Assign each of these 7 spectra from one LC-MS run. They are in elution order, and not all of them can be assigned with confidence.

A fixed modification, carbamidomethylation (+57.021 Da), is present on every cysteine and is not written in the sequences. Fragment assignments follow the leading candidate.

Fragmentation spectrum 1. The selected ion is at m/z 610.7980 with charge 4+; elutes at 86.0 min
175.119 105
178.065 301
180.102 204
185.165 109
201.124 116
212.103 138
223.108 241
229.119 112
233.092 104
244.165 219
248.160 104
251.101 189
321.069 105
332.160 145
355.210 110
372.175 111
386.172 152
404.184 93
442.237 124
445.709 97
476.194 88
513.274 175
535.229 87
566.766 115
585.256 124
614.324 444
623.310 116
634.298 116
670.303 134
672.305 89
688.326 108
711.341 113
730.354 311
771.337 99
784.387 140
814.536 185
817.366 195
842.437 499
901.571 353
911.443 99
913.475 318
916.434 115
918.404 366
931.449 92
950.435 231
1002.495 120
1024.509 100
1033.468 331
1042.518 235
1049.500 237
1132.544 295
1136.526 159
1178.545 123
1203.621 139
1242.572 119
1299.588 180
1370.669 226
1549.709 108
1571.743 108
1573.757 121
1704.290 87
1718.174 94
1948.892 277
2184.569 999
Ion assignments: 201.124 (y2-NH3+), 223.108 (a2+), 233.092 (b2-H2O+), 251.101 (b2+), 332.160 (b3-H2O+), 355.210 (y3+), 442.237 (y4+), 513.274 (y5+), 614.324 (y6+), 711.341 (y7-H2O+), 842.437 (y8+), 913.475 (y9+), 916.434 (y18-H2O++), 1024.509 (y10-H2O+), 1042.518 (y10+), 1242.572 (b11+), 1299.588 (b12+)
Call: YSVLQQHAEADGVEALDTASHAK
Confidence in the match: highly likely, 90%
Error: -1.5 ppm; Intensity explained: 29%; Backbone bonds with an ion: 10 of 22; Stretches of unproven order: Y1-S2, V3-D11, L16-D17, H21-K23

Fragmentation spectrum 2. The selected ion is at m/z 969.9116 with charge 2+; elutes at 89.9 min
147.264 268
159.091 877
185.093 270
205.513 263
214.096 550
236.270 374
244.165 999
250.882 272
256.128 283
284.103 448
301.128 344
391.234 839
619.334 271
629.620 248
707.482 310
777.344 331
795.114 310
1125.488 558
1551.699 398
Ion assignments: 159.091 (imm. W), 185.093 (int SP), 244.165 (y2+), 256.128 (int SPA), 284.103 (b2-NH3+), 301.128 (b2+), 391.234 (y3+), 619.334 (y5+), 1125.488 (y10+)
Call: WNSPAEEGSSDCEVFPK
Confidence in the match: highly likely, 90%
Error: -0.8 ppm; Intensity explained: 60%; Backbone bonds with an ion: 5 of 16; Stretches of unproven order: W1-N2, S3-E7, G8-C12, E13-V14, P16-K17

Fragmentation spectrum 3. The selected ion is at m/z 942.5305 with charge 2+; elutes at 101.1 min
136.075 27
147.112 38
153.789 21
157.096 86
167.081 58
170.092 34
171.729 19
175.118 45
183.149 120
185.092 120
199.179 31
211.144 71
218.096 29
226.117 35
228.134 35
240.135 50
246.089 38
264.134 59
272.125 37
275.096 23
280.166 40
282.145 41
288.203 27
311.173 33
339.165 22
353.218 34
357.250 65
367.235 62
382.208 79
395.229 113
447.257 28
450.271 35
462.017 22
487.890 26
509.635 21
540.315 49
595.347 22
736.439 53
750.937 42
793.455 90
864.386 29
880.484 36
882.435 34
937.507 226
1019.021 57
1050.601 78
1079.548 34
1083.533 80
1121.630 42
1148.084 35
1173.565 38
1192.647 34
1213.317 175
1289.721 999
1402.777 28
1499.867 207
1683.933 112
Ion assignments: 147.112 (y1+), 157.096 (int SP-CO), 167.081 (int SP-H2O), 183.149 (int PL-CO), 185.092 (int SP), 211.144 (int PL), 226.117 (int PQ), 240.135 (int PAA), 264.134 (int PSP-H2O), 272.125 (int SPS), 280.166 (b3-H2O+), 282.145 (int PSP), 353.218 (int LPAA), 357.250 (y3+), 395.229 (int PSPL), 450.271 (int PLPAA), 595.347 (b6+), 736.439 (y7+), 793.455 (y8+), 880.484 (y9+), 937.507 (y10+), 1050.601 (y11+), 1121.630 (y12+), 1192.647 (y13+), 1289.721 (y14+), 1499.867 (y16+), 1683.933 (y18+)
Call: LSPSPLPAALGSGPGPQPLK
Confidence in the match: almost certain, 99%
Error: -2.8 ppm; Intensity explained: 70%; Backbone bonds with an ion: 12 of 19; Stretches of unproven order: L1-S2, P3-S4, P5-L6, P14-Q17, P18-L19

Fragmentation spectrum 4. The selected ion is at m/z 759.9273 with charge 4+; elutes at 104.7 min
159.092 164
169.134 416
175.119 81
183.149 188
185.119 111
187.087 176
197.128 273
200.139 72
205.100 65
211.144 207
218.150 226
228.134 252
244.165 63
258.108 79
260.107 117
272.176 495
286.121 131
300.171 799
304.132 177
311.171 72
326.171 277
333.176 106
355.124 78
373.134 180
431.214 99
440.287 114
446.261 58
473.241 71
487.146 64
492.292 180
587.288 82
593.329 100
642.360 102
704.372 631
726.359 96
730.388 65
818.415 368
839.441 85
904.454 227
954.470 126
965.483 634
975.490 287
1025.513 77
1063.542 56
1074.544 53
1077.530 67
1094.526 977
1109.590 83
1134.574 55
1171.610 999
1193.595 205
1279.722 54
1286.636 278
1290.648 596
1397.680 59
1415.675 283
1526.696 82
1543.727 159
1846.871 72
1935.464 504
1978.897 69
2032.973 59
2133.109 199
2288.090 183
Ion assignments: 175.119 (y1+), 642.360 (y5+), 1109.590 (y9+), 2133.109 (y19+)
Call: LGVPLLPLTPAVYHGAAEKPIEQPIQER
Confidence in the match: about even, 60%
Likely co-fragmented peptide: LWMATMQEDPVASSHFIDAK, 3+, precursor 759.69. Ions: 218.150 (y2+), 300.171 (b2+), 333.176 (y3+), 431.214 (b3+), 446.261 (y4+), 593.329 (y5+), 730.388 (y6+), 904.454 (y8+), 975.490 (y9+), 1171.610 (y11+), 1286.636 (y12+), 1415.675 (y13+), 1846.871 (y17+)

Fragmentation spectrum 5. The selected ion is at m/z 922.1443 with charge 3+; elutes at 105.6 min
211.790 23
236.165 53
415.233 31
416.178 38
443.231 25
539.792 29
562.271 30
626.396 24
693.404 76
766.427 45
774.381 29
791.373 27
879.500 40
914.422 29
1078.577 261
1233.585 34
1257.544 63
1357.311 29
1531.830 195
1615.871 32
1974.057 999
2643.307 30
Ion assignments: 415.233 (int FPVA), 539.792 (y10++), 693.404 (y7+), 766.427 (y15++), 791.373 (b7+), 1078.577 (y10+), 1233.585 (b11+), 1531.830 (y15+), 1974.057 (y19+)
Call: IGPSYCLPPTFPVASVPCKPGGPIPR
Confidence in the match: about even, 60%

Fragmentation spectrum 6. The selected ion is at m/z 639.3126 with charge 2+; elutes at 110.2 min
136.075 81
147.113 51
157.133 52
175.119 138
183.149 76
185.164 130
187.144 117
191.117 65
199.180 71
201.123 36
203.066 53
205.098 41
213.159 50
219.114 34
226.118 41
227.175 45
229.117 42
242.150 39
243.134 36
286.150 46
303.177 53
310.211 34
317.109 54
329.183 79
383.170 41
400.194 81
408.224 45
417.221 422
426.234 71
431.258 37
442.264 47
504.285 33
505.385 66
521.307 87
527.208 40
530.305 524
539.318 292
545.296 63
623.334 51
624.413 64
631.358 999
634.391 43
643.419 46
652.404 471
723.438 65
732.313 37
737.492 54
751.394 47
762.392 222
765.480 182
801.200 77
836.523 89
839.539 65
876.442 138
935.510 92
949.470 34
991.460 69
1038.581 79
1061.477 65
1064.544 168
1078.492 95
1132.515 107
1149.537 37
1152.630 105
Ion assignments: 175.119 (y1+), 286.150 (y2-NH3+), 303.177 (y2+), 329.183 (b3+), 545.296 (y4+), 1061.477 (y9-NH3+), 1078.492 (y9+), 1132.515 (y10-NH3+), 1149.537 (y10+)
Call: KAEEMSGEIQR
Confidence in the match: highly likely, 90%
Error: +2.0 ppm; Intensity explained: 10%; Backbone bonds with an ion: 6 of 10; Stretches of unproven order: E4-G7, E8-I9
Likely co-fragmented peptide: IPLSQLLASDNMTINQR, 3+, precursor 638.68. Ions: 417.221 (y3+), 530.305 (y4+), 539.318 (b5+), 631.358 (y5+), 652.404 (b6+), 762.392 (y6+), 836.523 (b8+), 876.442 (y7+), 991.460 (y8+), 1038.581 (b10+), 1152.630 (b11+)

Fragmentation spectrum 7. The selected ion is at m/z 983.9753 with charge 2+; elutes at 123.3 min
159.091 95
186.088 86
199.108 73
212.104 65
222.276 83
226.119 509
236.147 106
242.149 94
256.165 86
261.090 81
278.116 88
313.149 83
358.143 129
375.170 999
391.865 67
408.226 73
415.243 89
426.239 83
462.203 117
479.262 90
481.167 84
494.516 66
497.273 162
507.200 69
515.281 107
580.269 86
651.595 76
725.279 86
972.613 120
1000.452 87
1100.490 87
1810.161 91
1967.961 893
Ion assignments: 256.165 (b3+), 261.090 (y2-NH3+), 278.116 (y2+), 313.149 (int SPQ), 358.143 (y3-NH3+), 375.170 (y3+), 462.203 (y4+), 497.273 (b6-H2O+), 515.281 (b6+)
Call: AALSATIFSEGQTLDSPQM
Confidence in the match: highly likely, 90%
Error: +0.4 ppm; Intensity explained: 36%; Backbone bonds with an ion: 5 of 18; Stretches of unproven order: A1-L3, S4-T6, I7-D15, Q18-M19

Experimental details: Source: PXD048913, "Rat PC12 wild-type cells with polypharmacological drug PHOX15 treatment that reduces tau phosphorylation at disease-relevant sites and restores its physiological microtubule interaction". Taxonomy: Rattus norvegicus. The study tests whether the 2-phenyloxazole compound PHOX15, which inhibits tau aggregation and the tau kinases GSK3β and Cdk5, changes protein levels and phosphorylation in neuronal cells. Neuronally differentiated rat PC12 cells were treated with PHOX15 or DMSO carrier and analysed by label-free proteomics and TiO2-enriched phosphoproteomics. The digestion used trypsin. MS/MS acquired on Q Exactive.